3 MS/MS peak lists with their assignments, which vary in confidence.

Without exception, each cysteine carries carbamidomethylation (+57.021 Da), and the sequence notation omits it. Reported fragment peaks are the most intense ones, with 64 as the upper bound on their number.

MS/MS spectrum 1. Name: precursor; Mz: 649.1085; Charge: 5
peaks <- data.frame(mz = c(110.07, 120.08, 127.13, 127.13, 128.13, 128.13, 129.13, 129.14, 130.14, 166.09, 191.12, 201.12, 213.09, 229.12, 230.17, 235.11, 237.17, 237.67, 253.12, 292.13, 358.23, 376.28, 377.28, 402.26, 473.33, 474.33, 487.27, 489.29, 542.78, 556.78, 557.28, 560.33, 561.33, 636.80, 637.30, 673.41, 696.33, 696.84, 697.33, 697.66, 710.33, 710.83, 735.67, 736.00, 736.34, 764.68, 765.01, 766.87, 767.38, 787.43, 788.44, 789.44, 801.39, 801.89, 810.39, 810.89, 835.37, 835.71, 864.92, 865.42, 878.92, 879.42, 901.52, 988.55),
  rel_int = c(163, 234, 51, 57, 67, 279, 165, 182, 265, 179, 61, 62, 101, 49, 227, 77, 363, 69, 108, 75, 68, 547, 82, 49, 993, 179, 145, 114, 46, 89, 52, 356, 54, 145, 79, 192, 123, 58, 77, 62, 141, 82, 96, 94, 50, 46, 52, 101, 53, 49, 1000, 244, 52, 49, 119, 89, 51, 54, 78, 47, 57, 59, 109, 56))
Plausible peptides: no peptide assigned

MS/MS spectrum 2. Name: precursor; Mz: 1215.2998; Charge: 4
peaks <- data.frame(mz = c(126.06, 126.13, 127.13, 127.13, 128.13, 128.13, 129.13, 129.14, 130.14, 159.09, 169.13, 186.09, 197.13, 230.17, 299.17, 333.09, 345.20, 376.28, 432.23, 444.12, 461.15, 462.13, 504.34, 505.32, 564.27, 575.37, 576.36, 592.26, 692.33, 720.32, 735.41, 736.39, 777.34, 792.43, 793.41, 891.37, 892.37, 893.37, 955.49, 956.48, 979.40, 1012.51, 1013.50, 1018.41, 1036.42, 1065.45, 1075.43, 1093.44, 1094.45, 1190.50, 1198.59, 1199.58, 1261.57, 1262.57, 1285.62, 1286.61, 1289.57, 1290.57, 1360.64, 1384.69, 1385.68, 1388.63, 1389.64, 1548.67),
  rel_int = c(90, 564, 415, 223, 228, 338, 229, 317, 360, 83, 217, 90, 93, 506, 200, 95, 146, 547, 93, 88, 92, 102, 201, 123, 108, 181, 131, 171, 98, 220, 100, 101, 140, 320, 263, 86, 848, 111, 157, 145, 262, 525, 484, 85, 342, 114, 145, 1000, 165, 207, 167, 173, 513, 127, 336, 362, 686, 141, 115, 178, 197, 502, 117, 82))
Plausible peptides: not identified

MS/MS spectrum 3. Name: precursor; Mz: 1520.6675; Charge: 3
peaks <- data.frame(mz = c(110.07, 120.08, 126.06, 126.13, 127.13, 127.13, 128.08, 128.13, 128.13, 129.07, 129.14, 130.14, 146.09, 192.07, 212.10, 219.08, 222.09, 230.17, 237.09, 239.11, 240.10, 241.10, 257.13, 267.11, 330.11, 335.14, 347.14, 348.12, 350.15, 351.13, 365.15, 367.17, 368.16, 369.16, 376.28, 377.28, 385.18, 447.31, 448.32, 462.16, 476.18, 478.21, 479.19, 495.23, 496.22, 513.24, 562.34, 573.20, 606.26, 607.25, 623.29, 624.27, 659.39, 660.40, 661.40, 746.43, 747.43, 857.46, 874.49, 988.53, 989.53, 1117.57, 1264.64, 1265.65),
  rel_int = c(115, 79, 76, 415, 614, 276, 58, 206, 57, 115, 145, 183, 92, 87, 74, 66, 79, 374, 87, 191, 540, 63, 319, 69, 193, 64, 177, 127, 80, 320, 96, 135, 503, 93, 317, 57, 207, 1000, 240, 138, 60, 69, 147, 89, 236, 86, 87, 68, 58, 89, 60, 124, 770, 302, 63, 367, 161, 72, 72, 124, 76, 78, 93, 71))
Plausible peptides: none found

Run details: Species: Mus musculus. Expect fragment mass errors of up to 0.5 m/z.